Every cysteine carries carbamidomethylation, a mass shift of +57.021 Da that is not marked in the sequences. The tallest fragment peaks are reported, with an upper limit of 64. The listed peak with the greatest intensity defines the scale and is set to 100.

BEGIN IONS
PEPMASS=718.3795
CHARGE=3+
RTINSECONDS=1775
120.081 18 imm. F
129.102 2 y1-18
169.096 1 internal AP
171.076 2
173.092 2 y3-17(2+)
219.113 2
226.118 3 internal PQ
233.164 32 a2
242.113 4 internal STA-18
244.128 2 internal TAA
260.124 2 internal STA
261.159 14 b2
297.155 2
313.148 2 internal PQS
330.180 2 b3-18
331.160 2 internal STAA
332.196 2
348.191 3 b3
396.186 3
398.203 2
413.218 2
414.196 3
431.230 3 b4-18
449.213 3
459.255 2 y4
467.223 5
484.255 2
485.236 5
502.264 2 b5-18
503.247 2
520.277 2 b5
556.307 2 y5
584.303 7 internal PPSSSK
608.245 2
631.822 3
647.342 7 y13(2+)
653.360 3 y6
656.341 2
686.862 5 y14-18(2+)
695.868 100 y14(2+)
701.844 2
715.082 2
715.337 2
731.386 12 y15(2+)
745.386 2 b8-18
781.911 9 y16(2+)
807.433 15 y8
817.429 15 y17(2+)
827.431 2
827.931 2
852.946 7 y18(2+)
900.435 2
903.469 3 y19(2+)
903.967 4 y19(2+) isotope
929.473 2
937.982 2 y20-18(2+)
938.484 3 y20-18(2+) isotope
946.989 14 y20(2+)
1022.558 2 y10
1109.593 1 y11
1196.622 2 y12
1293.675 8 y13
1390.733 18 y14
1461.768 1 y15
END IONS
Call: FLSTAATAPPSSSKPGPPPQSK
Estimated probability: 99%
Other possibilities: none
Modified residues: none; Formula: C96H153N25O31; Monoisotopic mass: 2152.1164 Da; Bonds covered: 15 of 21; Source protein: Serine/threonine-protein kinase PAK 6 (PAK6, Q9NQU5); Protein positions: 265-286; Order taken from the database: F1-L2, S13-K14, P15-G16, P19-K22

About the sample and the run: Source species: Homo sapiens. Tandem mass spectra were obtained by HCD.